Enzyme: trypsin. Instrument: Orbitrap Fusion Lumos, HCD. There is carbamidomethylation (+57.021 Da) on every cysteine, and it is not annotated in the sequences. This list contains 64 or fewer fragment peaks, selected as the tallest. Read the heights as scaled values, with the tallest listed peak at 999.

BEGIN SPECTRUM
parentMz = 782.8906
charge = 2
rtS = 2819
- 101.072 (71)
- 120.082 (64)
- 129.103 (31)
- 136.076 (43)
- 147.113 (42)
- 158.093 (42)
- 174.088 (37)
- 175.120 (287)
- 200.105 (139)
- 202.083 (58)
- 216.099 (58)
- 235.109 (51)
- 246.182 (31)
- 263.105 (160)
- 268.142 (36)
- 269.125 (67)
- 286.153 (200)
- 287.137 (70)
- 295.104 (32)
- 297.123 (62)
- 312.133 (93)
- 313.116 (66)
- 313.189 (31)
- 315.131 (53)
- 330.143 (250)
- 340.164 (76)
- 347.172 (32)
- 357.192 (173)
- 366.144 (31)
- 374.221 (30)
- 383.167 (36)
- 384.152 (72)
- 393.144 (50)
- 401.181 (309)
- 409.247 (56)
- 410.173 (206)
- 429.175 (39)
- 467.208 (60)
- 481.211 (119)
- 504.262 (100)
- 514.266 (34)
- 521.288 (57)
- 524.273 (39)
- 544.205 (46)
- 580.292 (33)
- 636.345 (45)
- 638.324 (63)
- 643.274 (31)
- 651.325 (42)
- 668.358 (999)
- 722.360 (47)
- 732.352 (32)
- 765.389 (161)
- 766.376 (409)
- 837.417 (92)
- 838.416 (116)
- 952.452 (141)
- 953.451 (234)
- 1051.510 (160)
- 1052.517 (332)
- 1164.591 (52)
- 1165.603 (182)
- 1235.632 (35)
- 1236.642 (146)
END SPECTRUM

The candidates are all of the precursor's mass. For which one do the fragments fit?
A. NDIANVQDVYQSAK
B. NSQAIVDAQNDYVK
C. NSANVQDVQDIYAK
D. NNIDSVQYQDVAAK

Best fit: B
Ion matches (b and y): 2 for A, 15 for B, 2 for C and 1 for D.

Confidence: 99%
Fragment matches:
101.072 immonium Q
129.103 y1-H2O
136.076 immonium Y
147.113 y1
174.088 a2
202.083 b2
246.182 y2
269.125 int. SQA-H2O
287.137 int. SQA
312.133 b3-H2O
313.116 b3-NH3
313.189 int. QAI
315.131 int. DAQ
330.143 b3
383.167 b4-H2O
384.152 b4-NH3
393.144 int. NDY
401.181 b4
409.247 y3
429.175 int. DAQN
514.266 b5
524.273 y4
638.324 y5
766.376 y6
837.417 y7
952.452 y8
1051.510 y9
1164.591 y10
1235.632 y11